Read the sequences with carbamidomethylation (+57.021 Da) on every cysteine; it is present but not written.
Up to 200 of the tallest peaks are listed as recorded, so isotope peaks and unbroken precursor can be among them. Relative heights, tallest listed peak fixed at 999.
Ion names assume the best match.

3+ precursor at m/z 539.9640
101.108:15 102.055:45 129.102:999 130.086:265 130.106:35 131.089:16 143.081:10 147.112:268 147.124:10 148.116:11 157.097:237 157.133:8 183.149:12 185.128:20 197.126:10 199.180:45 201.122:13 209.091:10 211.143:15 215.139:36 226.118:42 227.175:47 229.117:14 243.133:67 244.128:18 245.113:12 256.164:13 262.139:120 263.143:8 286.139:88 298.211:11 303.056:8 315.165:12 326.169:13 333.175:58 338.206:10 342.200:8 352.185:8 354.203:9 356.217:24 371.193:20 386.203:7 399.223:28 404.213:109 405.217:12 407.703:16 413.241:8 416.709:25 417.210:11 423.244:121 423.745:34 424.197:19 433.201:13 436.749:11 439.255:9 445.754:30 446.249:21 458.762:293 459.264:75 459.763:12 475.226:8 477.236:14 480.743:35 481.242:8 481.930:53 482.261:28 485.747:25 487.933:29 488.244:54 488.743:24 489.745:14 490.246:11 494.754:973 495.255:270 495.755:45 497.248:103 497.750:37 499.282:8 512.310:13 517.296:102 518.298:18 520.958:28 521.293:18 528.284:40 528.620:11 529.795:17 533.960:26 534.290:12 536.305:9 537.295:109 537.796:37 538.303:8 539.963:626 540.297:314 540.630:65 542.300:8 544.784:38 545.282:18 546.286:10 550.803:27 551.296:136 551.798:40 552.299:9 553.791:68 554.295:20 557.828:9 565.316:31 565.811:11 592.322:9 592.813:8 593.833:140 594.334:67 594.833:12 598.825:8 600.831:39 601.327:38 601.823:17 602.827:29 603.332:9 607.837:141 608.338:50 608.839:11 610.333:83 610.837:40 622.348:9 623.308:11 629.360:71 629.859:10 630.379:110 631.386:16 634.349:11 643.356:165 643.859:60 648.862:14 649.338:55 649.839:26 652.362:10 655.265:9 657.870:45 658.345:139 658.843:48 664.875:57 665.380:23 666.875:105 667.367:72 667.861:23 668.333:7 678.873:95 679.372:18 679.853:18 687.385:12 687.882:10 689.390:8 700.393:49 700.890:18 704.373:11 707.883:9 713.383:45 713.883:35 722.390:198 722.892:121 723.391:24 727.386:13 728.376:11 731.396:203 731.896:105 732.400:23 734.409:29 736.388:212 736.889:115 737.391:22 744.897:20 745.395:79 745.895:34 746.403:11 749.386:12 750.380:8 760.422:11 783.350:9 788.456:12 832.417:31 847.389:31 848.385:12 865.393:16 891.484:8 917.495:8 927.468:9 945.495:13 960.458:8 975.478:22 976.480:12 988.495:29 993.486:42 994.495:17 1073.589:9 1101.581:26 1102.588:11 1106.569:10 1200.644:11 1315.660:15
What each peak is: 101.108: immonium K, 102.055: immonium E, 129.102: a2, 130.086: y1-NH3, 130.106: a2+i, 131.089: y1-NH3+i, 143.081: int(AA), 147.112: y1, 148.116: y1+i, 157.097: b2, 157.133: int(LA-CO), 183.149: int(LP-CO), 185.128: int(LA), 199.180: int(LI-CO), 201.122: int(VE-CO), 211.143: int(LP), 215.139: int(EL-CO), 227.175: int(LI), 229.117: int(VE), 243.133: int(EL), 244.128: y2-H2O, 245.113: y2-NH3, 256.164: int(LAA), 262.139: y2, 263.143: y2+i, 286.139: b3, 298.211: int(ILA), 315.165: y3-H2O, 333.175: y3, 338.206: int(ELI-H2O), 342.200: int(VEL), 356.217: int(ELI), 371.193: int(LAAD), 386.203: y4-H2O, 399.223: b4, 404.213: y4, 405.217: y4+i, 487.933: y13³⁺, 488.244: y9-H2O²⁺, 488.743: y9-H2O²⁺+i, 497.248: y9²⁺, 497.750: y9²⁺+i, 499.282: y5-H2O, 512.310: b5, 517.296: y5, 518.298: y5+i, 520.958: y14³⁺, 521.293: y14³⁺+i, 533.960: p-H2O³⁺, 534.290: p-H2O³⁺+i, 539.963: p³⁺, 540.297: p³⁺+i, 540.630: p³⁺+2i, 544.784: y10-H2O²⁺, 545.282: y10-H2O²⁺+i, 553.791: y10²⁺, 554.295: y10²⁺+i, 610.333: y11²⁺, 610.837: y11²⁺+i, 630.379: y6, 631.386: y6+i, 657.870: y12-H2O²⁺, 666.875: y12²⁺, 722.390: y13-H2O²⁺, 722.892: y13-H2O²⁺+i, 723.391: y13-H2O²⁺+2i, 731.396: y13²⁺, 731.896: y13²⁺+i, 732.400: y13²⁺+2i, 783.350: y7, 975.478: y9-H2O, 976.480: y9-H2O+i, 988.495: b9, 993.486: y9, 994.495: y9+i, 1073.589: a10, 1101.581: b10, 1102.588: b10+i, 1106.569: y10
Potential peptides:
- GVELILPIDILAADK plus a calcium ion in place of two protons (+37.947 Da), site not determined	90%
Source protein: Phosphoglycerate kinase (AXG93_1543s1030, A0A176VXE6); Location: 359-373; Protein's organism: Marchantia polymorpha; Neutral mass: 1616.870 Da

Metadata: Derived from Marchantia polymorpha. Sample details: run type: fraction series; material: thallus with rhizoids; pooled conditions: Tak-1, Tak-2, Mpfer-1, Mpmri-1; extract: strong cation exchange fractionation; fraction: SCX fraction 7. Peptides were produced with trypsin as the protease. Fragmentation was carried out by HCD, with Q Exactive Plus as the instrument.